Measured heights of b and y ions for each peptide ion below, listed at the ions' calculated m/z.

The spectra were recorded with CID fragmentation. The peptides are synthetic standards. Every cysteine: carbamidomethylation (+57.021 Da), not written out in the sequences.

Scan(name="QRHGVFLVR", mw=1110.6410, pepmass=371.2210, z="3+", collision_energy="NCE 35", peakList=[(175.119, 6, "y1"), (194.139, 3, "y3 2+"), (211.617, 5, "b3 2+"), (240.127, 12, "b4 2+"), (267.674, 100, "y4 2+"), (274.187, 21, "y2"), (285.167, 3, "b2"), (289.662, 32, "b5 2+"), (317.208, 2, "y5 2+"), (345.719, 2, "y6 2+"), (363.196, 3, "b6 2+"), (387.271, 41, "y3"), (414.248, 20, "y7 2+"), (419.738, 5, "b7 2+"), (422.226, 8, "b3"), (469.272, 4, "b8 2+"), (479.247, 13, "b4"), (492.299, 3, "y8 2+"), (534.340, 98, "y4"), (578.316, 7, "b5"), (633.408, 4, "y5"), (690.430, 5, "y6")])

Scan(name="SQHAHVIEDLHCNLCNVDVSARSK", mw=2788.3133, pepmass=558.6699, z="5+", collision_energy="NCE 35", peakList=[(216.098, 8, "b2"), (234.145, 2, "y2"), (258.473, 2, "b7 3+"), (274.661, 6, "y5 2+"), (281.130, 5, "b5 2+"), (324.195, 19, "y6 2+"), (330.664, 10, "b6 2+"), (353.157, 5, "b3"), (381.709, 8, "y7 2+"), (387.206, 15, "b7 2+"), (390.246, 3, "y3"), (423.211, 5, "b11 3+"), (424.194, 3, "b4"), (431.243, 8, "y8 2+"), (451.728, 6, "b8 2+"), (454.898, 3, "y12 3+"), (461.283, 13, "y4"), (476.554, 3, "b12 3+"), (488.265, 6, "y9 2+"), (508.242, 16, "y13 3+"), (509.241, 100, "b9 2+"), (514.569, 34, "b13 3+"), (548.315, 98, "y5"), (552.263, 6, "b14 3+"), (565.783, 3, "b10 2+"), (568.280, 3, "y10 2+"), (591.623, 73, "y15 3+"), (605.607, 8, "b15 3+"), (624.822, 8, "y11 2+"), (629.965, 11, "y16 3+"), (634.313, 10, "b11 2+"), (643.621, 39, "b16 3+"), (647.383, 29, "y6"), (660.321, 16, "b6"), (672.979, 39, "y17 3+"), (676.644, 10, "b17 3+"), (681.843, 10, "y12 2+"), (710.674, 52, "y18 3+"), (714.328, 8, "b12 2+"), (743.697, 24, "y19 3+"), (748.009, 2, "b19 3+"), (761.859, 16, "y13 2+"), (762.410, 58, "y7"), (771.349, 27, "b13 2+"), (773.405, 5, "b7"), (777.020, 2, "b20 3+"), (789.383, 10, "y20 3+"), (800.699, 3, "b21 3+"), (813.062, 2, "y21 3+"), (827.891, 37, "b14 2+"), (830.388, 5, "y14 2+"), (858.748, 3, "y22 3+"), (861.479, 3, "y8"), (886.930, 5, "y15 2+"), (907.907, 19, "b15 2+"), (964.928, 21, "b16 2+")])

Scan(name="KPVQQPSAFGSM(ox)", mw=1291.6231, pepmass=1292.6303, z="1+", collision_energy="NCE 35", peakList=[(453.282, 9, "b4"), (457.175, 6, "y4"), (528.212, 4, "y5"), (581.341, 54, "b5"), (615.244, 1, "y6"), (678.393, 4, "b6"), (712.297, 58, "y7"), (765.425, 11, "b7"), (836.462, 48, "b8"), (840.356, 11, "y8"), (968.414, 24, "y9"), (983.531, 100, "b9"), (1040.552, 28, "b10"), (1067.483, 18, "y10"), (1127.584, 82, "b11"), (1164.535, 23, "y11")])

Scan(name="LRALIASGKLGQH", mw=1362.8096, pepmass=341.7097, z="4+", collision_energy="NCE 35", peakList=[(156.077, 9, "y1"), (171.082, 1, "y3 2+"), (213.791, 20, "y6 3+"), (227.624, 6, "y4 2+"), (242.801, 3, "y7 3+"), (266.480, 31, "y8 3+"), (270.192, 63, "b2"), (284.135, 25, "y2"), (304.175, 14, "y9 3+"), (320.182, 19, "y6 2+"), (360.901, 1, "b11 3+"), (363.698, 47, "y7 2+"), (399.217, 100, "y8 2+"), (403.587, 1, "b12 3+"), (417.582, 2, "y12 3+"), (454.241, 32, "y4"), (455.759, 19, "y9 2+"), (512.301, 1, "y10 2+"), (567.398, 9, "b5")])

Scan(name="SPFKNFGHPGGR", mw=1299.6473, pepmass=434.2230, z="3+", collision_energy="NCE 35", peakList=[(175.119, 4, "y1"), (185.092, 7, "b2"), (193.611, 15, "y4 2+"), (230.631, 1, "b4 2+"), (262.140, 4, "y5 2+"), (289.162, 7, "y3"), (290.651, 2, "y6 2+"), (332.160, 4, "b3"), (361.187, 5, "b6 2+"), (364.185, 3, "y7 2+"), (386.215, 100, "y4"), (389.698, 4, "b7 2+"), (421.207, 10, "y8 2+"), (458.227, 41, "b8 2+"), (460.255, 3, "b4"), (485.254, 27, "y9 2+"), (506.754, 3, "b9 2+"), (523.274, 4, "y5"), (535.264, 3, "b10 2+"), (558.789, 35, "y10 2+"), (563.775, 3, "b11 2+"), (574.298, 2, "b5"), (580.295, 3, "y6"), (607.315, 23, "y11 2+"), (721.367, 2, "b6"), (727.363, 2, "y7"), (778.388, 3, "b7"), (841.406, 2, "y8"), (915.447, 5, "b8")])

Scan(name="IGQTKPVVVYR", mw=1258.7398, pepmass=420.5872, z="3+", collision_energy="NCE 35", peakList=[(169.595, 1, "y2 2+"), (171.113, 10, "b2"), (175.119, 3, "y1"), (219.129, 5, "y3 2+"), (268.663, 4, "y4 2+"), (299.171, 6, "b3"), (318.197, 3, "y5 2+"), (338.182, 15, "y2"), (362.721, 4, "b7 2+"), (366.724, 12, "y6 2+"), (400.219, 68, "b4"), (412.255, 7, "b8 2+"), (430.771, 4, "y7 2+"), (437.251, 27, "y3"), (461.790, 1, "b9 2+"), (481.295, 20, "y8 2+"), (528.314, 6, "b5"), (536.319, 91, "y4"), (545.324, 37, "y9 2+"), (573.835, 100, "y10 2+"), (635.388, 2, "y5"), (724.435, 6, "b7"), (732.440, 6, "y6"), (823.504, 4, "b8")])

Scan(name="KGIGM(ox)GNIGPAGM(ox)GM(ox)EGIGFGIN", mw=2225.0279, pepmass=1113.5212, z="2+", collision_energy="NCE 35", peakList=[(450.235, 4, "y4"), (503.265, 4, "b5"), (507.256, 10, "y5"), (560.286, 2, "b6"), (620.340, 6, "y6"), (674.329, 10, "b7"), (677.362, 6, "y7"), (775.344, 4, "b16 2+"), (787.413, 39, "b8"), (803.855, 6, "b17 2+"), (806.404, 6, "y8"), (844.435, 25, "b9"), (860.397, 20, "b18 2+"), (888.908, 10, "b19 2+"), (941.487, 8, "b10"), (953.440, 20, "y9"), (962.442, 33, "b20 2+"), (990.952, 27, "b21 2+"), (1010.461, 10, "y10"), (1012.524, 37, "b11"), (1047.495, 100, "b22 2+"), (1069.546, 22, "b12"), (1157.497, 4, "y11"), (1214.518, 16, "y12"), (1216.581, 18, "b13"), (1273.603, 4, "b14"), (1382.608, 14, "y14"), (1420.638, 10, "b15"), (1439.629, 31, "y15"), (1549.681, 14, "b16"), (1552.713, 8, "y16"), (1606.702, 6, "b17"), (1719.786, 43, "b18"), (1723.778, 2, "y18"), (1776.808, 4, "b19"), (1927.835, 2, "y20")])

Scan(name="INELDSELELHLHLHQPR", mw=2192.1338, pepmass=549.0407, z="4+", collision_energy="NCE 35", peakList=[(228.134, 10, "b2"), (325.690, 2, "y5 2+"), (357.177, 10, "b3"), (384.225, 3, "y9 3+"), (394.220, 1, "y6 2+"), (400.230, 2, "y3"), (427.239, 3, "y10 3+"), (450.762, 4, "y7 2+"), (464.933, 10, "y11 3+"), (470.261, 3, "b4"), (507.948, 3, "y12 3+"), (519.291, 9, "y8 2+"), (537.289, 20, "y4"), (575.833, 93, "y9 2+"), (585.288, 2, "b5"), (612.995, 55, "y15 3+"), (640.355, 13, "y10 2+"), (641.330, 3, "b16 3+"), (650.373, 74, "y5"), (656.010, 100, "y16 3+"), (694.024, 90, "y17 3+"), (696.897, 14, "y11 2+"), (761.418, 5, "y12 2+"), (772.391, 2, "b13 2+"), (787.432, 1, "y6"), (801.362, 2, "b7"), (804.934, 9, "y13 2+"), (862.447, 16, "y14 2+"), (918.989, 9, "y15 2+")])

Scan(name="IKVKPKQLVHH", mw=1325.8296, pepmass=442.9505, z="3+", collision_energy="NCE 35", peakList=[(156.077, 24, "y1"), (242.186, 11, "b2"), (293.136, 3, "y2"), (317.177, 10, "y5 2+"), (341.255, 10, "b3"), (347.752, 14, "b6 2+"), (381.224, 2, "y6 2+"), (392.204, 5, "y3"), (411.782, 17, "b7 2+"), (429.751, 17, "y7 2+"), (468.324, 3, "b8 2+"), (469.350, 6, "b4"), (493.798, 12, "y8 2+"), (505.288, 9, "y4"), (517.858, 4, "b9 2+"), (543.333, 100, "y9 2+"), (566.402, 2, "b5"), (586.387, 45, "b10 2+"), (607.380, 46, "y10 2+"), (633.347, 9, "y5"), (694.497, 16, "b6"), (858.494, 14, "y7")])

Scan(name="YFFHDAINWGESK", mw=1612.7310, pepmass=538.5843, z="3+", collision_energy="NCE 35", peakList=[(234.145, 16, "y2"), (303.648, 5, "y5 2+"), (311.139, 14, "b2"), (355.650, 2, "b5 2+"), (360.669, 27, "y6 2+"), (363.187, 2, "y3"), (391.169, 8, "b6 2+"), (417.211, 8, "y7 2+"), (420.209, 73, "y4"), (447.711, 31, "b7 2+"), (452.730, 3, "y8 2+"), (504.732, 43, "b8 2+"), (510.243, 46, "y9 2+"), (578.773, 4, "y10 2+"), (595.266, 3, "b4"), (597.772, 29, "b9 2+"), (606.288, 71, "y5"), (626.283, 4, "b10 2+"), (652.307, 77, "y11 2+"), (690.804, 18, "b11 2+"), (710.293, 3, "b5"), (720.331, 100, "y6"), (725.841, 18, "y12 2+"), (734.320, 3, "b12 2+"), (781.330, 35, "b6"), (833.415, 11, "y7"), (894.414, 35, "b7"), (904.452, 2, "y8"), (1008.457, 14, "b8")])